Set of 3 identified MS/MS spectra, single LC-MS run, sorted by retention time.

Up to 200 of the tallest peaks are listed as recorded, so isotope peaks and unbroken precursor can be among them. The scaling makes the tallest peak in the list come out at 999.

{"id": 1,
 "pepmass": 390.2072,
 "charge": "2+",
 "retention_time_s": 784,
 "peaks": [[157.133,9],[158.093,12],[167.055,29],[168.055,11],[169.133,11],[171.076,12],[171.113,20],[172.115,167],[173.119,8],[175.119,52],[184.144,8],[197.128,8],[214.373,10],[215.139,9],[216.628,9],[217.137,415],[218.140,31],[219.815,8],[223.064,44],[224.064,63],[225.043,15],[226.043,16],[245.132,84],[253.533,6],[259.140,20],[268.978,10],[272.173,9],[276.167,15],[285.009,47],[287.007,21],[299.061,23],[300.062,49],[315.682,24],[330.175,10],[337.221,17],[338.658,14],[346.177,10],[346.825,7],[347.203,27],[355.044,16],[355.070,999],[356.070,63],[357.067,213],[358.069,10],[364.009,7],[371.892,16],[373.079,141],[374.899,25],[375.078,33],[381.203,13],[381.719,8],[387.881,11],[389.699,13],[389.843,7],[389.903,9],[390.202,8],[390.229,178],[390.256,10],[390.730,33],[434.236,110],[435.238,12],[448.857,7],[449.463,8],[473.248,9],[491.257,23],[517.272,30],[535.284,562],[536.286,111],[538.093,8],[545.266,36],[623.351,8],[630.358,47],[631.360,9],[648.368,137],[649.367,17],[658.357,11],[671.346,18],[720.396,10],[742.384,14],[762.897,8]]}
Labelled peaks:
- 175.119: y1+ +R
- 276.167: y2+ +T
- 347.203: y3+ +A
- 434.236: y4+ +S
- 535.284: y5+ +T
- 648.368: y6+ +L
- 245.132: b2+ +ML
- 346.177: b3+ +T
- 158.093: y1-NH3+
- 259.140: y2-NH3+
- 330.175: y3-NH3+
- 517.272: y5-H2O+
- 630.358: y6-H2O+
- 315.682: y6-H2O++
- 217.137: a2+
- 381.203: prec-H2O++
- 197.128: int LT-H2O
- 215.139: int LT
- 218.140: a2+ isotope
- 435.238: y4+ isotope
- 536.286: y5+ isotope
- 631.360: y6-H2O+ isotope
- 649.367: y6+ isotope
Top candidate: MLTSATR 99%
Monoisotopic mass: 778.4007 Da
Backbone bonds with an ion: 6 of 6
Order not fixed by the main ion series: none

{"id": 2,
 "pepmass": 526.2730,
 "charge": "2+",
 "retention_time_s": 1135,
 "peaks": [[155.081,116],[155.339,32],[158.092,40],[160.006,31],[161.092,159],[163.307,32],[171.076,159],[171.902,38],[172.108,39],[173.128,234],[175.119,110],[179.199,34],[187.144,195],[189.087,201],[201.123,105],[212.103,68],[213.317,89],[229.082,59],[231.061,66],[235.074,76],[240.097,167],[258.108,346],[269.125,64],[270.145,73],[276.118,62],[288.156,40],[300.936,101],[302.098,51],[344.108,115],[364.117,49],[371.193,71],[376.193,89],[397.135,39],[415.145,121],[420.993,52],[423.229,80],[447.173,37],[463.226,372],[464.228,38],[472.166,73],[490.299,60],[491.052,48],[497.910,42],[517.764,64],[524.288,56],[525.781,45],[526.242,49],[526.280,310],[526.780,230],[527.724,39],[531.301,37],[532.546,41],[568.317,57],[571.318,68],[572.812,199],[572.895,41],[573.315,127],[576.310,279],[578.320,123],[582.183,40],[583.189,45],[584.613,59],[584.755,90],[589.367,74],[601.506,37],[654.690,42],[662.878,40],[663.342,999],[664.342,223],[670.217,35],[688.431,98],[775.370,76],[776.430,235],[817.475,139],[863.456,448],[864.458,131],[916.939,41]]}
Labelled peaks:
- 175.119: y1+ +R
- 376.193: y3+ +SN
- 463.226: y4+ +S
- 576.310: y5+ +I
- 663.342: y6+ +S
- 776.430: y7+ +I
- 863.456: y8+ +S
- 189.087: b2+ +TS
- 276.118: b3+ +S
- 158.092: y1-NH3+
- 423.229: y8-H2O++
- 171.076: b2-H2O+
- 258.108: b3-H2O+
- 371.193: b4-H2O+
- 161.092: a2+
- 517.764: prec-NH3++
- 173.128: int SI-CO
- 201.123: int SI
- 270.145: int SSI-H2O
- 288.156: int SSI
- 464.228: y4+ isotope
- 664.342: y6+ isotope
- 864.458: y8+ isotope
Top candidate: TSSISISSNR 99%
Monoisotopic mass: 1050.5306 Da
Backbone bonds with an ion: 7 of 9
Order not fixed by the main ion series: T1-S2, S8-N9

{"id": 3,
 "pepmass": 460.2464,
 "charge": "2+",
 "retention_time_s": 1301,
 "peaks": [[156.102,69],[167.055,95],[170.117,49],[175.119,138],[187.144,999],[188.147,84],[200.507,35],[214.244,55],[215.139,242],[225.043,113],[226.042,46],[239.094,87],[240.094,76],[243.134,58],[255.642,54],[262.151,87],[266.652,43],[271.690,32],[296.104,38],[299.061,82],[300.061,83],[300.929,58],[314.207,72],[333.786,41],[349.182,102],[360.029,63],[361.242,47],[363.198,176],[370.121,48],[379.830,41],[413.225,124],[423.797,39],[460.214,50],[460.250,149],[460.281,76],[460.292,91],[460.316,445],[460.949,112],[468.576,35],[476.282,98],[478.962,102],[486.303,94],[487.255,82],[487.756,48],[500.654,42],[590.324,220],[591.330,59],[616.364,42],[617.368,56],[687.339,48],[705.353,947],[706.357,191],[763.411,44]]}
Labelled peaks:
- 175.119: y1+ +R
- 262.151: y2+ +S
- 363.198: y3+ +T
- 476.282: y4+ +I
- 590.324: y5+ +N
- 705.353: y6+ +D
- 215.139: b2+ +TL
- 687.339: y6-H2O+
- 187.144: a2+
- 188.147: a2+ isotope
- 591.330: y5+ isotope
- 706.357: y6+ isotope
Top candidate: TLDNITSR 95%
Monoisotopic mass: 918.4771 Da
Backbone bonds with an ion: 6 of 7
Order not fixed by the main ion series: T1-L2

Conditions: Sample conditions: organism: Botrytis cinerea; strain: B05.10; material: mycelium; genotype: wild type; medium: YEPD; extract: anti-lactyllysine enriched tryptic peptides. Digestion was done with trypsin. For these measurements the instrument was Q Exactive HF and fragmentation was done by HCD.